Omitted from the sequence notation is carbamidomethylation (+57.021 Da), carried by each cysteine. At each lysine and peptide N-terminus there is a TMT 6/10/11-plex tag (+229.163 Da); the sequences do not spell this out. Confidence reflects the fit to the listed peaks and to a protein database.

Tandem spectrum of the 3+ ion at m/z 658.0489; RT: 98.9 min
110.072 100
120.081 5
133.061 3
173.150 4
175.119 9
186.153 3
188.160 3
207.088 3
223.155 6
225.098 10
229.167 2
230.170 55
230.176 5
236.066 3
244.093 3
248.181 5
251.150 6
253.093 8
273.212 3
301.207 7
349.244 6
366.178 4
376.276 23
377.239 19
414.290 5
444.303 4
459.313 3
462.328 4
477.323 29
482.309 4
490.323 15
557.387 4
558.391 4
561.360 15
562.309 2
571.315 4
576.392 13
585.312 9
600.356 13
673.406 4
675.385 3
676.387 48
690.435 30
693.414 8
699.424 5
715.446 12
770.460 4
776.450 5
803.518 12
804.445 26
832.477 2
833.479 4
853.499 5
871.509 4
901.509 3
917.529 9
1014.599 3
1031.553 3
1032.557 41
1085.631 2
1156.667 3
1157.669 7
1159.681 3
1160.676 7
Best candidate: FIADQLDHLNVTK (confident, 99%)
Intensity explained: 75% | Cleavages seen: 12 of 12 | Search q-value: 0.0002 | Taxon: Homo sapiens | Measured neutral mass: 1971.125 Da
Fragment matches: y1 = 376.276, y2 = 477.323, y3 = 576.392, y4 = 690.435, y5 = 803.518, b1 = 377.239, b2 = 490.323, b3 = 561.360, b4 = 676.387, b5 = 804.445, b6 = 917.529, b7 = 1032.557, b8(2+) = 585.312, y2-H2O = 459.313, y4-NH3 = 673.406, a1 = 349.244, a2 = 462.328, a5 = 776.450, int HL-CO = 223.155, int DH-CO = 225.098, int DQ = 244.093, int HL = 251.150, int DH = 253.093, int LDH = 366.178, imm(H) = 110.072, imm(F) = 120.081, tag ion = 230.170
Further peaks fit a co-eluting peptide: ALADVATVLGR, 2+, precursor 657.90. Ions: y1 = 175.119, b2 = 414.290, b4 = 600.356, b5 = 699.424, y7 = 715.446, b6 = 770.460, b7 = 871.509, y9 = 901.509, y10 = 1014.599

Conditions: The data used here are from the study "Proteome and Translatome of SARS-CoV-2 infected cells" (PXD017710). Species of origin: Homo sapiens. The sample: run type: fraction series; material: cells; fraction: 6. Protease used: trypsin. Spectra were recorded on Q Exactive HF using HCD fragmentation.